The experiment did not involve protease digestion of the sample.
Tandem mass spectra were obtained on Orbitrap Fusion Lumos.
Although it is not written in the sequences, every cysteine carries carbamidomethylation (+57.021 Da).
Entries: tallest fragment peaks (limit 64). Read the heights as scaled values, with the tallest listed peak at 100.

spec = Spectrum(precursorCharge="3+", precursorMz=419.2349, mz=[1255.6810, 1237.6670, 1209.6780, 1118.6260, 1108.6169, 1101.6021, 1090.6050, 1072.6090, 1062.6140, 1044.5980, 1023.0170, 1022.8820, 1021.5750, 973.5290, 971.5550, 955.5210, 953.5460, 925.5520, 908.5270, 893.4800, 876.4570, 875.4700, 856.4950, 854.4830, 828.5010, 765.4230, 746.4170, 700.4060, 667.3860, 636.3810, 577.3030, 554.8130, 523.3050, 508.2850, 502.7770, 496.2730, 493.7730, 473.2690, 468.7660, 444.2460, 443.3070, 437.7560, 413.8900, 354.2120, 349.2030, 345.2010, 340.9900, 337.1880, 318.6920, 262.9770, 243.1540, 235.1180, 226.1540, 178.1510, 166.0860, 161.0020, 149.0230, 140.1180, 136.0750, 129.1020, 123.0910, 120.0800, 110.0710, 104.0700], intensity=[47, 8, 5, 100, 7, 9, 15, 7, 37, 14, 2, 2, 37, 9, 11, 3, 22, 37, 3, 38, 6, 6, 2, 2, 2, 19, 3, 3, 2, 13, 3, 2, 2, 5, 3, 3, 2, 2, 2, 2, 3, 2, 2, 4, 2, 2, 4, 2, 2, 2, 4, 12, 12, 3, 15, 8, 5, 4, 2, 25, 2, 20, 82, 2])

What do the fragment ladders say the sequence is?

Precursor m/z = 419.2349, charge = 3+, neutral mass = 1254.683 Da.

In the y series, reading runs from the C-terminus and begins at water plus a proton (19.018):
y1 166.0860: +147.0682 = F
y? 508.2850: +342.1990 = a mass that would fit R + W
y? 636.3810: +128.0960 = K
y? 765.4230: +129.0420 = E
y? 893.4800: +128.0570 = Q
y? 1021.5750: +128.0950 = K
y? 1118.6260: +97.0510 = P
The gap from the last y ion to the whole peptide (MH+) is 137.06, which corresponds to H

Here is the b series, read from the N-terminus and starting from a proton (1.007):
b2 235.1180: +234.1107 = a mass that would fit A + Y, or F + S, or H + P
b? 1090.6050: +855.4870 = a stretch of undetermined residues
Final b -> MH+ less water: 147.07 = F

So far the sequence reads HPKQEK[gap 342.1990]F, with masses in place of the unread parts.

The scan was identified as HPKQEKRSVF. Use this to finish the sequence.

RSV accounts for the 342.1990 gap (calc. 342.202).
Whole peptide: calculated 1254.683 Da, measured 1254.683.

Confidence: 0.99
Marked peaks:
* 166.0860 = y1
* 508.2850 = y4
* 636.3810 = y5
* 318.6920 = y5(2+)
* 765.4230 = y6
* 893.4800 = y7
* 1021.5750 = y8
* 1118.6260 = y9
* 235.1180 = b2
* 496.2730 = b8(2+)
* 1090.6050 = b9
* 875.4700 = y7-H2O
* 876.4570 = y7-NH3
* 502.7770 = y8-NH3(2+)
* 1101.6021 = y9-NH3
* 345.2010 = b3-H2O
* 444.2460 = b7-NH3(2+)
* 973.5290 = b8-H2O
* 1062.6140 = a9
* 1255.6810 = precursor
* 226.1540 = PK internal
* 354.2120 = PKQ internal
* 110.0710 = imm(H)
* 120.0800 = imm(F)